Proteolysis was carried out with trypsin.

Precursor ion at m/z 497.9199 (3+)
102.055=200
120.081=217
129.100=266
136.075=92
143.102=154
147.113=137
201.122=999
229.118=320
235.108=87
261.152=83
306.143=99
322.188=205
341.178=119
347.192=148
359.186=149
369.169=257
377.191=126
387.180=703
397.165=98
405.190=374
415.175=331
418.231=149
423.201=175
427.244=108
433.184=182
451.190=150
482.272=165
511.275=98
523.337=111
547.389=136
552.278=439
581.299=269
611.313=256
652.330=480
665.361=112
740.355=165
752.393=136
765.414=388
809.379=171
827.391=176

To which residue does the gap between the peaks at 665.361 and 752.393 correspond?
Delta = 87.032; match: serine (S) (residue mass 87.032).

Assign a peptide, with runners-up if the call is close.
DRPIEESLTEFR (99%)

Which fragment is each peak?
322.188 y2 +FR; 552.278 y4 +TE; 665.361 y5 +L; 752.393 y6 +S; 482.272 b4; 611.313 b5 +E; 740.355 b6 +E; 827.391 b7 +S; 809.379 b7-H2O; 405.190 b7-H2O 2+; 102.055 E immonium; 120.081 F immonium

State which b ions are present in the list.
b4, b5, b6 and b7.

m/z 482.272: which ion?
m/z 482.272 is labelled b4, which refers to the first 4 residues (DRPI), charge 1+.

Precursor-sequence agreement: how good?
By calculation the m/z is 497.9195, which means an error of +0.9 ppm.

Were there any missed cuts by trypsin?
No missed cleavages.